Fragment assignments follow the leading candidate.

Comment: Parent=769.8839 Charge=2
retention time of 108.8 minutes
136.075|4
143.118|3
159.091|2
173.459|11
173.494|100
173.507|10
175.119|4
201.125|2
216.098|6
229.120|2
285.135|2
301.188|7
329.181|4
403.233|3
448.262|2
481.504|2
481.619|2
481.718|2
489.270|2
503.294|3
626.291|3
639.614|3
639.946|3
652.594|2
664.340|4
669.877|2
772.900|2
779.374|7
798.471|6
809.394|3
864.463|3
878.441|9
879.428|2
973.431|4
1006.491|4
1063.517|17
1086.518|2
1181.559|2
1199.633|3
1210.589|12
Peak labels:
* 175.12 = y1
* 403.23 = y3
* 664.34 = y5
* 779.37 = y6
* 878.44 = y7
* 1006.49 = y8
* 1063.52 = y9
* 1210.59 = y10
* 216.10 = b3
* 329.18 = b4
* 301.19 = a4
Leading candidate: TGGLFGQVDNFLDR (99%)
Mods: none; Elemental formula: C68H103N19O22; Theoretical neutral mass: 1537.7525 Da; Error: +0.5 ppm; Neutral mass: 1537.753 Da

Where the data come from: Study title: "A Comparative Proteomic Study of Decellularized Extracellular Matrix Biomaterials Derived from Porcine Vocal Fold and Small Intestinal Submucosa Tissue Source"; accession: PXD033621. Species: Sus scrofa. The enzyme used for digestion was trypsin. The spectra were recorded on Orbitrap Fusion.